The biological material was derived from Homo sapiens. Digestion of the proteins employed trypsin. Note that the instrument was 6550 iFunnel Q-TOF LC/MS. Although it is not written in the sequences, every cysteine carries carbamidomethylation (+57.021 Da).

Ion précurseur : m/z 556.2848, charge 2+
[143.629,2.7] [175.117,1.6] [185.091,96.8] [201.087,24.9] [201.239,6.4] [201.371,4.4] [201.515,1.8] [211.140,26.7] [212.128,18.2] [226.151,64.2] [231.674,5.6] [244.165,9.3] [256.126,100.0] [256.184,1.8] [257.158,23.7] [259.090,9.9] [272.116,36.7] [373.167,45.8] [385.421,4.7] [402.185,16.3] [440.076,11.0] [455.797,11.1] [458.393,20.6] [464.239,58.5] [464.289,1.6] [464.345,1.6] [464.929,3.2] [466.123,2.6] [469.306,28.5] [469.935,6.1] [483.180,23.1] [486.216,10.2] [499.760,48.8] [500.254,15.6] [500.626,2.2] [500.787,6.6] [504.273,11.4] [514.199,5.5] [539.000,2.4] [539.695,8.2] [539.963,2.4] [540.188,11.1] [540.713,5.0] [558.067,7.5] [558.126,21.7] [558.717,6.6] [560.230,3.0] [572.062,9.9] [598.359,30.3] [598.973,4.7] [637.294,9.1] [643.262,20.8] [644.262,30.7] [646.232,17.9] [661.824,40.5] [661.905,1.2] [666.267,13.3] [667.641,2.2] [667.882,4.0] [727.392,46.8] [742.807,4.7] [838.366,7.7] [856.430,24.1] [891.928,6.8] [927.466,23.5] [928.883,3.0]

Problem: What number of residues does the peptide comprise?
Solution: A total of 10 residues.

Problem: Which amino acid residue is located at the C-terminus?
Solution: K (lysine).

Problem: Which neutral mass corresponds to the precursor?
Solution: Take the m/z, subtract 1.00728, multiply what remains by 2, and you get 1110.555 Da.

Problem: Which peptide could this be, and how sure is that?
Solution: [Acetyl]-AAAEEEPKPK
How sure: very strong
Lower-ranked matches: -

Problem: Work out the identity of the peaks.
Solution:
256.126 b3
185.091 b2
226.151 y2-H2O
464.239 y8++
499.760 y9++
727.392 y6
598.359 y5
469.306 y4
201.087 internal AE
856.430 y7
927.466 y8
643.262 b6
259.090 internal EE
244.165 y2